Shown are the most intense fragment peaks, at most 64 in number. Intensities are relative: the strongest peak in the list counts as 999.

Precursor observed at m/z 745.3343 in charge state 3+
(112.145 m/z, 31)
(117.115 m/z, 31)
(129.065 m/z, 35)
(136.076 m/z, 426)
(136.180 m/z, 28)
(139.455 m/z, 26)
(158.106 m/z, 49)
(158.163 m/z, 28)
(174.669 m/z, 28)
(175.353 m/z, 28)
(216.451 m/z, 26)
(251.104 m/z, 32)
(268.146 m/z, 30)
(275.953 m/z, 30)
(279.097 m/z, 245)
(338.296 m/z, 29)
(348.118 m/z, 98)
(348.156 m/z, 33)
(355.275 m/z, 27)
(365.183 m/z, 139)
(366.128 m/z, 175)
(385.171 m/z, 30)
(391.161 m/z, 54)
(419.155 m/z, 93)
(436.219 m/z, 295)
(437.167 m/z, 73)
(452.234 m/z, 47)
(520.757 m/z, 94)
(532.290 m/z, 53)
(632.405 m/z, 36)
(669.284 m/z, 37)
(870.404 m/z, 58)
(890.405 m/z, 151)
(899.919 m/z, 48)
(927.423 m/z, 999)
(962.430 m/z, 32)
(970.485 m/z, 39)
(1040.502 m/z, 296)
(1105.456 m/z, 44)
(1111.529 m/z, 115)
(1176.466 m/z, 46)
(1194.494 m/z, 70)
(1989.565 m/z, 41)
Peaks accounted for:
- 870.404: y6
- 927.423: y7
- 1040.502: y8
- 520.757: y8^2
- 1111.529: y9
- 279.097: b2
- 366.128: b3
- 437.167: b4
- 1194.494: b13
- 890.405: y17-H2O^2
- 348.118: b3-H2O
- 419.155: b4-H2O
- 1105.456: b12-H2O
- 1176.466: b13-H2O
- 251.104: a2
- 385.171: int. PATD
- 136.076: imm Y
Possible identities:
- YDSAPATDGSGTALGWT(+79.97)VAWK - moderate

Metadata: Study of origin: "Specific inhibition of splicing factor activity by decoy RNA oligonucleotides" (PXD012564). Derived from Homo sapiens. Sample details: strain: HEK293; material: nuclear extract; extract: biotinylated RNA oligonucleotide pull-down. The digest was prepared with trypsin. The instrument used was Q Exactive. Where isotope peaks gave a fragment's charge, it was converted to its singly charged m/z.